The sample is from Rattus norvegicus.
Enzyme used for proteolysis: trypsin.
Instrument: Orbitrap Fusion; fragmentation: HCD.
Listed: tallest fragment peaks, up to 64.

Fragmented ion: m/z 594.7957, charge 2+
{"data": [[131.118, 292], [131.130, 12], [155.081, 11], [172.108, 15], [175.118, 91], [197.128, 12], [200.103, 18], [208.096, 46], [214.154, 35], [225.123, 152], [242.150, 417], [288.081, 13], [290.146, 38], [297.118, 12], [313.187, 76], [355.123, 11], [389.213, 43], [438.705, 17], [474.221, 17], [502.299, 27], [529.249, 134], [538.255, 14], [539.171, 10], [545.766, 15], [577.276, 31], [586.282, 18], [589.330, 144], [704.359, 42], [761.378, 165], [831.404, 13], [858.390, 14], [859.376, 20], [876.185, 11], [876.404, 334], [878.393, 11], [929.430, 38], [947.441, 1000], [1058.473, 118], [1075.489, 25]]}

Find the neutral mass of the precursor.
1187.577 Da = 2 × (m/z − 1.00728).

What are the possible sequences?
1) LQAN[+0.9840]GDSLVDR, very strong, 99%

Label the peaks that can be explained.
{"y1": 175.118, "y2": 290.146, "y3": 389.213, "y4": 502.299, "y5": 589.330, "y6": 704.359, "y7": 761.378, "y8": 876.404, "y8++": 438.705, "y9": 947.441, "y9++": 474.221, "y10++": 538.255, "b2": 242.150, "b3": 313.187, "y8-H2O": 858.390, "y8-NH3": 859.376, "y9-H2O": 929.430, "y10-NH3": 1058.473, "y10-H2O++": 529.249, "b2-NH3": 225.123, "a2": 214.154, "precursor-NH3++": 586.282, "QA-CO internal": 172.108, "QA internal": 200.103, "N[+0.9840]GD internal": 288.081}